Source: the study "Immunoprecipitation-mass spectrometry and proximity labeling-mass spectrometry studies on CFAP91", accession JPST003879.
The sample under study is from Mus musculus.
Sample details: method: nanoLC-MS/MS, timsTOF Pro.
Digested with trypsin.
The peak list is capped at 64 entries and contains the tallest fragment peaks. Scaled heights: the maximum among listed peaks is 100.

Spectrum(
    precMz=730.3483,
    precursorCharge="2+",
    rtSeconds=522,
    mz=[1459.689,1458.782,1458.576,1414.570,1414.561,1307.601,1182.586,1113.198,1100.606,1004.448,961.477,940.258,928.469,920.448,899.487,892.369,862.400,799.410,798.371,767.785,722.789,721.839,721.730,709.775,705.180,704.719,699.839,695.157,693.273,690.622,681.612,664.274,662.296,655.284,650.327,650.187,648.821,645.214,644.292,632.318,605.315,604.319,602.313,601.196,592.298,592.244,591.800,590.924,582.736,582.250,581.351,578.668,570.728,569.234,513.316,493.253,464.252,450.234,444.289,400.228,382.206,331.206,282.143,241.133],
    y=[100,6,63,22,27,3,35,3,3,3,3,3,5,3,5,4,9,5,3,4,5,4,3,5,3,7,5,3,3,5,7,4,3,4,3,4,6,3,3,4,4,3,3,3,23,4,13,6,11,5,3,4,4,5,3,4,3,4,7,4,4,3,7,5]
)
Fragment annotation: 331.206 is y3+ +VGR | 444.289 is y4+ +I | 604.319 is y5+ +C[Carbamidomethyl] | 1182.586 is y9+ | 591.800 is y9++ | 648.821 is y10++ +N | 662.296 is b5+ | 644.292 is b5-H2O+ | 721.839 is precursor-NH3++ | 1459.689 is precursor+
Suggested sequence: YNPTWH[Carbamidomethyl]C[Carbamidomethyl]IVGR (0.40); alternatively another sequence or form (0.60)
Precursor neutral mass: 1458.682 Da